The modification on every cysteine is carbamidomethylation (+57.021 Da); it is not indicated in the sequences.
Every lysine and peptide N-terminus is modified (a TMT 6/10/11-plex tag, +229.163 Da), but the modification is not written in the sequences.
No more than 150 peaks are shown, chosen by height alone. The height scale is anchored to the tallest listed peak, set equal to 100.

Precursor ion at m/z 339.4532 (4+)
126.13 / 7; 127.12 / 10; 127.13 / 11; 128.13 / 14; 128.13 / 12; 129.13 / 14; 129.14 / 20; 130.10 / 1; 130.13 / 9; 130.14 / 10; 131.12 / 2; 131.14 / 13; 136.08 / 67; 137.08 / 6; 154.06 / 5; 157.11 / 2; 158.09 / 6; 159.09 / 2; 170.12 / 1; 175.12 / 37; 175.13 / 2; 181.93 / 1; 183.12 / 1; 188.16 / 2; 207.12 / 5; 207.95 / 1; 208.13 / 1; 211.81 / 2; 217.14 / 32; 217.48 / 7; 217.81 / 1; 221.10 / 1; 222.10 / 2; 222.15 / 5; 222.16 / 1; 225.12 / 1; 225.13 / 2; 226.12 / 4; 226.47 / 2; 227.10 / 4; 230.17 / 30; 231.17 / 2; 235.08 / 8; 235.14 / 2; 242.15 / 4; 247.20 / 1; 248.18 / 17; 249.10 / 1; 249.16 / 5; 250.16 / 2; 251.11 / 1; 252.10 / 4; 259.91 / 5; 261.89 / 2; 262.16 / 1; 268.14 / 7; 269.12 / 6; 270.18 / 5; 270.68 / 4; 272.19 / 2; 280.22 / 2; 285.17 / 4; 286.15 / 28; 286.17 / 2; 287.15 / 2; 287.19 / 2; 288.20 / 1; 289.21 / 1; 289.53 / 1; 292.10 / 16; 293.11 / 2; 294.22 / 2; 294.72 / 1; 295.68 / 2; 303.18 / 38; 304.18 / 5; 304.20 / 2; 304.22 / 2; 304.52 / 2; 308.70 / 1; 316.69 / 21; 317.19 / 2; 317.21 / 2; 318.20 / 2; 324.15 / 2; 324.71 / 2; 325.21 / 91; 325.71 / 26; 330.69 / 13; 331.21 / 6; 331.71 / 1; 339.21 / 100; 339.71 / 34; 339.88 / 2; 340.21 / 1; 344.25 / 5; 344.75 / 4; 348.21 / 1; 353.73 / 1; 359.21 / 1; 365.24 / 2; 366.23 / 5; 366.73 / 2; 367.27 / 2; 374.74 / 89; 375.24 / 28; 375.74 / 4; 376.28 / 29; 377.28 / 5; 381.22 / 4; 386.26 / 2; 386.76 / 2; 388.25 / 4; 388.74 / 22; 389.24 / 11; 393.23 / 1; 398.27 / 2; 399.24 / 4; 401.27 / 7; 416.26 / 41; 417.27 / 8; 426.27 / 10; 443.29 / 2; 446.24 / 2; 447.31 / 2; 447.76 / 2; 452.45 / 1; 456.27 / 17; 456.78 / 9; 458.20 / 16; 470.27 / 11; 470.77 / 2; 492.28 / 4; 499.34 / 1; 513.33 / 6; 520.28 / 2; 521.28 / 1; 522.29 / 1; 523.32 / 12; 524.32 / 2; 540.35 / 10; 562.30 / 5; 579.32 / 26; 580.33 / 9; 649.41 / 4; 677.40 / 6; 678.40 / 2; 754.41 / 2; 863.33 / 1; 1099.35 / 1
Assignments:
mz,ion
175.12,y(1) +R
303.18,y(2) +Q
416.26,y(3) +L
579.32,y(4) +Y
287.19,b(1) +G
443.29,b(2) +R
222.15,b(2)^2
540.35,b(3) +P
270.68,b(3)^2
677.40,b(4) +H
226.47,b(4)^3
388.74,b(5)^2 +V
470.27,b(6)^2 +Y
157.11,y(1)-H2O
158.09,y(1)-NH3
285.17,y(2)-H2O
286.15,y(2)-NH3
399.24,y(3)-NH3
562.30,y(4)-NH3
426.27,b(2)-NH3
523.32,b(3)-NH3
262.16,b(3)-NH3^2
330.69,b(4)-NH3^2
649.41,a(4)
136.08,Y immonium
230.17,intact tag
126.13,reporter
127.12,reporter
127.13,reporter
128.13,reporter
128.13,reporter
129.13,reporter
129.14,reporter
130.13,reporter
130.14,reporter
131.14,reporter
137.08,Y immonium M+1
231.17,intact tag M+1
287.15,y(2)-NH3 M+1
304.18,y(2) M+1
389.24,b(5)^2 M+1
417.27,y(3) M+1
470.77,b(6)^2 M+1
524.32,b(3)-NH3 M+1
580.33,y(4) M+1
Top hit: GRPHVYLQR
Probability correct: 0.99
Modifications: only the fixed ones; Formula: C58[13C]4H100N19[15N]O14; Error: +0.3 ppm; Protein match: Uncharacterized protein KIAA2013 (KIAA2013, Q8IYS2); Position in protein: 197-205; Organism: Homo sapiens; Measured neutral mass: 1353.784 Da; Stretches of unproven order: none

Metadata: The sample derives from Homo sapiens. Conditions of this sample: material: lung tissue; clinical group: never-smoker lung adenocarcinoma without EGFR or ALK alteration; extract: tryptic peptides, high-pH reversed-phase fraction, global proteome; fraction: 21. Proteins were subjected to digestion with trypsin. The fragmentation method was HCD, and the measurements were made on Q Exactive.